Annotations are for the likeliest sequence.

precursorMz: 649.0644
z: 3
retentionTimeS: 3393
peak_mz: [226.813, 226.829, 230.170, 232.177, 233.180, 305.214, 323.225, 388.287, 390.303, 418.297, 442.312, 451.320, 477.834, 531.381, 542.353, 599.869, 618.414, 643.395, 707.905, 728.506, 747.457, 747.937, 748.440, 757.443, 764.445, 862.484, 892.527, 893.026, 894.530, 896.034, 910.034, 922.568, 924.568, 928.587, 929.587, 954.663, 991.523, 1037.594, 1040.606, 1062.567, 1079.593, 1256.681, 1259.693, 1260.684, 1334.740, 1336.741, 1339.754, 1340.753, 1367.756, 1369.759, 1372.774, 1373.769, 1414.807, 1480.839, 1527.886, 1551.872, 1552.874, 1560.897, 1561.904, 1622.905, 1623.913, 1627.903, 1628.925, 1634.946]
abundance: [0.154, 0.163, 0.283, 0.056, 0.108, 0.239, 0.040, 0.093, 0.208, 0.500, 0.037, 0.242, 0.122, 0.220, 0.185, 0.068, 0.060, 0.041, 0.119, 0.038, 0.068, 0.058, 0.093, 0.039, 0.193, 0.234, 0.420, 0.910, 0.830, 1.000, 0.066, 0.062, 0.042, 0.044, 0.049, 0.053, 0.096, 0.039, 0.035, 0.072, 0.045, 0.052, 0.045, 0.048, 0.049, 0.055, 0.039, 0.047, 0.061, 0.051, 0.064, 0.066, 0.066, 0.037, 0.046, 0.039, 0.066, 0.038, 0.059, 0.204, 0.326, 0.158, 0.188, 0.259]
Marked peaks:
  451.320 y1+
  442.312 y2++
  954.663 y3+
  477.834 y3++
  542.353 y4++
  599.869 y5++
  1414.807 y7+
  707.905 y7++
  1527.886 y8+
  764.445 y8++
  418.297 b1+
  531.381 b2+
  618.414 b3+
  747.457 b4+
  862.484 b5+
  991.523 b6+
  1062.567 b7+
  747.937 b8++
  390.303 a1+
  643.395 parent-NH3+++
  305.214 intact tag
  748.440 b8++ M+1
Candidate peptides:
- (tmtpro)-ILSEDEAK(tmtpro)K(tmtpro): 99%
Explained intensity: 32%
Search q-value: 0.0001
Source protein: Methyl-accepting chemotaxis protein (Bd3092, Q6MIQ9)
Observed mass: 1944.171 Da
Residues the ladder does not order: none

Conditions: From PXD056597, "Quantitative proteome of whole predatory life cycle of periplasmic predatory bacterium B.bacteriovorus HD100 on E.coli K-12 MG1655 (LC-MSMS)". Taxon: Bdellovibrio bacteriovorus HD100. The proteins were cleaved with trypsin. Instrument used: Orbitrap Fusion Lumos.